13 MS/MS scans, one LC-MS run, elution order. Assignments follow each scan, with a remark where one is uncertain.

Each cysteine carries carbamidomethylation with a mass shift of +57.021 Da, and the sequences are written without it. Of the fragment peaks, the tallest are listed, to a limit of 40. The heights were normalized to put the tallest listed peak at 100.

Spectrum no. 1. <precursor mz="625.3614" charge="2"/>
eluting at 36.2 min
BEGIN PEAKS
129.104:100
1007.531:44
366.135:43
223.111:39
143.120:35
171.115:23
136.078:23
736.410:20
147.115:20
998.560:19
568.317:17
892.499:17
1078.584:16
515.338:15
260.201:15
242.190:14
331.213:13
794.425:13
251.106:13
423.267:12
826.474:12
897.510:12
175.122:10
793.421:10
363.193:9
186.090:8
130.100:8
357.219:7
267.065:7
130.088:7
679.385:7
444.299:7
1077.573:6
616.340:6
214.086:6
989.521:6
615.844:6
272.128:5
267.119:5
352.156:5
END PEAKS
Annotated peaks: 129.10: y1-H2O+ | 1007.53: y10+ | 736.41: y7+ | 147.12: y1+ | 568.32: y11++ | 892.50: y9+ | 260.20: y2+ | 242.19: b2+ | 357.22: b3+ | 130.09: y1-NH3+ | 679.39: y6+ | 989.52: b10+ | 272.13: int DGV
Proposed sequence: LKDGVGFNGTIK via the M+1 peak
Reliability: 99%

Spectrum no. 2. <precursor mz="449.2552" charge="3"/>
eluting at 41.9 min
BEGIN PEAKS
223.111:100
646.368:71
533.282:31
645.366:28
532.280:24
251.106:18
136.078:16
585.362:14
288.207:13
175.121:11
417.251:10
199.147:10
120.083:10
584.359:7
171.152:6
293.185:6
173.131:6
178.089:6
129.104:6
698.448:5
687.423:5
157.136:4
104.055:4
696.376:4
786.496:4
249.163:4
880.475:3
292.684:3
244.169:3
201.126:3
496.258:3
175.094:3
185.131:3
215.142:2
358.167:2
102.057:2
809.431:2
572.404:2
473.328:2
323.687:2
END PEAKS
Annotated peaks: 175.12: y1+ | 687.42: y6+ | 104.06: immonium M | 786.50: y7+ | 473.33: y4+
Proposed sequence: MAENIVDVAVKR via the M+1 peak
Reliability: 50%

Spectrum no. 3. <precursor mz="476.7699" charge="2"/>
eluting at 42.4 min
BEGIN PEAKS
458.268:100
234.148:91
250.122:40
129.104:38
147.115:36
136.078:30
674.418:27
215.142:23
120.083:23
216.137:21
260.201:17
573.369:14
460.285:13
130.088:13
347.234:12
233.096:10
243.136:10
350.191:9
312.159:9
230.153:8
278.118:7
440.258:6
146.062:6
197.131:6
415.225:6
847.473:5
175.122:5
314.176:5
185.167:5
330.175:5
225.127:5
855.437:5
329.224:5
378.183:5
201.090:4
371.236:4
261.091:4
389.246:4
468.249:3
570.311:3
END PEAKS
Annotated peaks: 250.12: a2+ | 129.10: y1-H2O+ | 147.12: y1+ | 136.08: immonium Y | 674.42: y6+ | 260.20: y2+ | 573.37: y5+ | 460.29: y4+ | 130.09: y1-NH3+ | 278.12: b2+ | 415.23: int TLAE | 314.18: int LAE | 371.24: y3-H2O+ | 261.09: b2-NH3+ | 389.25: y3+
Proposed sequence: NYTLAELK via the M+1 peak
Reliability: 99%

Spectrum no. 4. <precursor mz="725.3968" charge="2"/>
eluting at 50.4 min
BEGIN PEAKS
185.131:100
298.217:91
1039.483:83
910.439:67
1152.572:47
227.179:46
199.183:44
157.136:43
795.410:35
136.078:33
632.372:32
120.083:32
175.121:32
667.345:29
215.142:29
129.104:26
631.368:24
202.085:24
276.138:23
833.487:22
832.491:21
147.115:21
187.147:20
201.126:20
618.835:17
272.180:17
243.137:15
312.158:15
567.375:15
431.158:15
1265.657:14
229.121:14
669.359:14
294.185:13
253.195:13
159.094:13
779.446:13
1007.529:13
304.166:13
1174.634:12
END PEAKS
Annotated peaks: 185.13: b2+ | 298.22: b3+ | 1039.48: y8+ | 910.44: y7+ | 1152.57: y9+ | 227.18: int LL | 199.18: int LL-CO | 157.14: a2+ | 795.41: y6+ | 136.08: immonium Y | 175.12: y1+ | 667.35: y5+ | 215.14: int LE-CO | 243.14: int LE | 1265.66: y10+ | 304.17: y2+
Proposed sequence: ALLLEN[+0.9840]QSYIER
Reliability: 99%
Precursor mass error: +19.3 ppm

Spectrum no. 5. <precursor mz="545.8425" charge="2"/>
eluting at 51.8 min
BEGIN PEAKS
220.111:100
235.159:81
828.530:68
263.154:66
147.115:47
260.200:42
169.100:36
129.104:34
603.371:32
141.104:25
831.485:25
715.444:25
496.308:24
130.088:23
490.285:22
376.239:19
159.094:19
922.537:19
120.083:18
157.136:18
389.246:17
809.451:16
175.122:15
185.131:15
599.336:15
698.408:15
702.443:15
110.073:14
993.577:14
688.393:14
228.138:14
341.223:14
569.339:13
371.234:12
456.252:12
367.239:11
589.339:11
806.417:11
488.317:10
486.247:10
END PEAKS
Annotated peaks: 235.16: a2+ | 828.53: y7+ | 263.15: b2+ | 147.12: y1+ | 260.20: y2+ | 129.10: y1-H2O+ | 603.37: b5+ | 831.49: b7+ | 715.44: y6+ | 130.09: y1-NH3+ | 490.29: b4+ | 376.24: b3+ | 389.25: y3+ | 702.44: b6+ | 110.07: immonium H | 228.14: int IN | 341.22: int INI | 371.23: y3-H2O+ | 456.25: int NIVE | 488.32: y4+
Proposed sequence: [+26.0157]-VHINIVEIK
Reliability: 80%

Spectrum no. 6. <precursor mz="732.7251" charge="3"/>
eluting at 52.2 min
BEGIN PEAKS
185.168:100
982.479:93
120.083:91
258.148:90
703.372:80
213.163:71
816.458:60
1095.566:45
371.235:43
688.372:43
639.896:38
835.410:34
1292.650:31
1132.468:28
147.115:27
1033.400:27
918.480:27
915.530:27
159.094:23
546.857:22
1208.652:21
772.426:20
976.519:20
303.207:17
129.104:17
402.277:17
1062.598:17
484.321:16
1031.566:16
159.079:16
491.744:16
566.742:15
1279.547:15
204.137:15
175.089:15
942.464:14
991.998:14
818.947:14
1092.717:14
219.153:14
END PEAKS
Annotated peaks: 185.17: a2+ | 982.48: y8+ | 120.08: immonium F | 258.15: int VGT | 213.16: b2+ | 371.24: int IVGT | 1292.65: y11+ | 147.12: y1+ | 129.10: y1-H2O+ | 491.74: y8++ | 204.14: y2+ | 942.46: y17++ | 992.00: y18++
Proposed sequence: VIVGTGTQFPNVCFIDKDGK via the M+1 peak
Reliability: 90%

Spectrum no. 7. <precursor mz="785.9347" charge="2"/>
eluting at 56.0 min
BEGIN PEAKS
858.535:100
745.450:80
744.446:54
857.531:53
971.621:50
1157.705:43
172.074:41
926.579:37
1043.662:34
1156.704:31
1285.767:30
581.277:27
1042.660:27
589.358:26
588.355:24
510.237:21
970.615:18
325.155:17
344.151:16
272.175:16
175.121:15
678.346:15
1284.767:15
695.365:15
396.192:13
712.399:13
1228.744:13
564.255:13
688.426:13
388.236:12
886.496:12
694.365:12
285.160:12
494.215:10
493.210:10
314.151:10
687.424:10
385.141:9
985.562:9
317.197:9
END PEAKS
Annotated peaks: 344.15: b3+ | 272.18: y2+ | 175.12: y1+ | 886.50: y7+ | 985.56: y8+
Proposed sequence: LDDLQVQEIMIPR via the M+1 peak
Reliability: 70%

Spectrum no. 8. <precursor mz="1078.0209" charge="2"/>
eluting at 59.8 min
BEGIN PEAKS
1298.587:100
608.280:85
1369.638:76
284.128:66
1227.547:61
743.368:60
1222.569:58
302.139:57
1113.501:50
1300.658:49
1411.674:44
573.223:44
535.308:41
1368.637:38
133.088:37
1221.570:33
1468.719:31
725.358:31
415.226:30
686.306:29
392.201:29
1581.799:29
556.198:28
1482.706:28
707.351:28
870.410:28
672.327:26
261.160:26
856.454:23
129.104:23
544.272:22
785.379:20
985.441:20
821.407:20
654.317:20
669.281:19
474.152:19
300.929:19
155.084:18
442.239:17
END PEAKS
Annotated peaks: 1298.59: y12+ | 608.28: y5+ | 284.13: b3-H2O+ | 1227.55: y11+ | 743.37: b7+ | 302.14: b3+ | 1113.50: y10+ | 1411.67: y13+ | 725.36: b7-H2O+ | 415.23: b4+ | 392.20: y3+ | 1482.71: y14+ | 707.35: y6+ | 870.41: y7+ | 672.33: b6+ | 261.16: y2+ | 856.45: b8+ | 129.10: y1-H2O+ | 544.27: b5+ | 985.44: y8+ | 654.32: b6-H2O+ | 155.08: b2-H2O+ | 442.24: int IEQA
Proposed sequence: ATEIEQAIANGADYVSEMNK via the M+1 peak
Reliability: 99%

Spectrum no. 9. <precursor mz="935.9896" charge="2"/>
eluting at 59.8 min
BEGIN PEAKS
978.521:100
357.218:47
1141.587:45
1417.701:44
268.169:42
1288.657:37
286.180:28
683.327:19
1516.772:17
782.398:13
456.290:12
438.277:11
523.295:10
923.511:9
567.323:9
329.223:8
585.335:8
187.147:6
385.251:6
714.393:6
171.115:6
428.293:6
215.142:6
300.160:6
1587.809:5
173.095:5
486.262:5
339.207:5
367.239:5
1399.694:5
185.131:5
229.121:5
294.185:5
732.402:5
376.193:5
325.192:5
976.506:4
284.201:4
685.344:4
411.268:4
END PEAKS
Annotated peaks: nothing assigned
Proposed sequence: unknown

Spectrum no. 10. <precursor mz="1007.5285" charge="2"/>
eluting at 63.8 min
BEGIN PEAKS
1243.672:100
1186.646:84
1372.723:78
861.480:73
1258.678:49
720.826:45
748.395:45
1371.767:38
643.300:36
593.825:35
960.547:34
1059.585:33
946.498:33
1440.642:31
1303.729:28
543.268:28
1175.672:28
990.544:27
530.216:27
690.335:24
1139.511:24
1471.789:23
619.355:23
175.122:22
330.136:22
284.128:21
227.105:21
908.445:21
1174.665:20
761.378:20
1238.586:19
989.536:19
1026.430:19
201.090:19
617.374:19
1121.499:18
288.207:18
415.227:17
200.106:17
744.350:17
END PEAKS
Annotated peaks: 1258.68: y13+ | 1371.77: y14+ | 643.30: b6+ | 1059.59: y11+ | 946.50: y10+ | 530.22: b5+ | 201.09: b2+ | 617.37: y7+
Proposed sequence: AEAEEILAQLEEAGASAAIK
Reliability: 40%

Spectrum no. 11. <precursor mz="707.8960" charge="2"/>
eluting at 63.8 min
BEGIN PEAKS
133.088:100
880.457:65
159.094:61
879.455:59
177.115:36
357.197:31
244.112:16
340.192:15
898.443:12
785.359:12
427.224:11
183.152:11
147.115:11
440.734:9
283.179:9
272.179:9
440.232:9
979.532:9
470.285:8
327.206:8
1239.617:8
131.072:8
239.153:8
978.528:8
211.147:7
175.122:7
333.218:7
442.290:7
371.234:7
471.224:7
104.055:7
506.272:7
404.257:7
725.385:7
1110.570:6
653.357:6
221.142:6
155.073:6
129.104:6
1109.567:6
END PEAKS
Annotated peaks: 898.44: b8+ | 785.36: b7+ | 147.12: y1+ | 333.22: y3+ | 104.06: immonium M | 404.26: y4+ | 129.10: y1-H2O+
Proposed sequence: M[+15.9949]ALNIED[-18.0106]IIASVK
Reliability: 25%
Also possible: M[+15.9949]ALNIE[-18.0106]DIIASVK (10%)
Same sequence; the site is what is uncertain.

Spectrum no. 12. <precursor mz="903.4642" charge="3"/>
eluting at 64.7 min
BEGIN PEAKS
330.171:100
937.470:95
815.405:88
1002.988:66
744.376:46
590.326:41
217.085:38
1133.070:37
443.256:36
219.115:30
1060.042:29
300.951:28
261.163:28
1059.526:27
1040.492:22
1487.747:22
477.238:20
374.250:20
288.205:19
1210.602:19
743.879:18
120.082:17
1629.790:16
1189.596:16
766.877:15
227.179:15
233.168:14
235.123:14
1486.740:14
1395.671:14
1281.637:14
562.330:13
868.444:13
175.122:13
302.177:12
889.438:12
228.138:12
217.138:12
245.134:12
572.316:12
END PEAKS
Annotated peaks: 330.17: b3+ | 937.47: y17++ | 815.41: y15++ | 1002.99: y18++ | 590.33: b5+ | 217.09: b2+ | 1133.07: y20++ | 443.26: b4+ | 261.16: int LF | 1059.53: y19++ | 1040.49: y9+ | 374.25: int ILF | 288.21: y2+ | 1210.60: y11+ | 120.08: immonium F | 1629.79: y15+ | 1189.60: y21++ | 766.88: y14++ | 227.18: int IL | 233.17: int LF-CO | 235.12: int PH | 1395.67: y13+ | 1281.64: y12+ | 562.33: a5+ | 868.44: y7+ | 175.12: y1+ | 302.18: a3+ | 228.14: int GLG | 217.14: int IM-CO | 245.13: int IM | 572.32: b5-H2O+
Proposed sequence: TDILFIMPFPHNAGLGDYTQGMLR via the M+1 peak
Reliability: 99%

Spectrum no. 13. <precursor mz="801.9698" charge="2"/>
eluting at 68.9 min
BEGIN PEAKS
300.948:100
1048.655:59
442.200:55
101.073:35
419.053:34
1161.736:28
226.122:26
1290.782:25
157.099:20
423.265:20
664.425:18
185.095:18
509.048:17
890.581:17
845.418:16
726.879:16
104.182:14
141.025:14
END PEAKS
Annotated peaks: 1048.66: y9+ | 442.20: b4+ | 101.07: immonium Q | 1161.74: y10+ | 226.12: int PQ | 1290.78: y11+ | 157.10: a2+ | 423.27: y3+ | 185.10: b2+ | 890.58: y7+
Proposed sequence: SPQEISAIILQYLK
Reliability: 90%
Precursor mass error: +13.8 ppm
Termini: one end was not made by the enzyme

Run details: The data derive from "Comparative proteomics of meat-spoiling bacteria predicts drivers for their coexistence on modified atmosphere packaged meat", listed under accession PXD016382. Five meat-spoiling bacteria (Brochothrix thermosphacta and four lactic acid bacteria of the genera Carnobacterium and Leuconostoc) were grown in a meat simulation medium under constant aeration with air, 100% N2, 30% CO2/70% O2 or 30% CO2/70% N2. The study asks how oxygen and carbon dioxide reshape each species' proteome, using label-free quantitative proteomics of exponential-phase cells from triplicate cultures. Recorded for this sample: material: bacterial cells; medium: meat simulation medium; time: exponential growth phase. Enzyme used for proteolysis: trypsin. Setup: Q Exactive HF-X, HCD.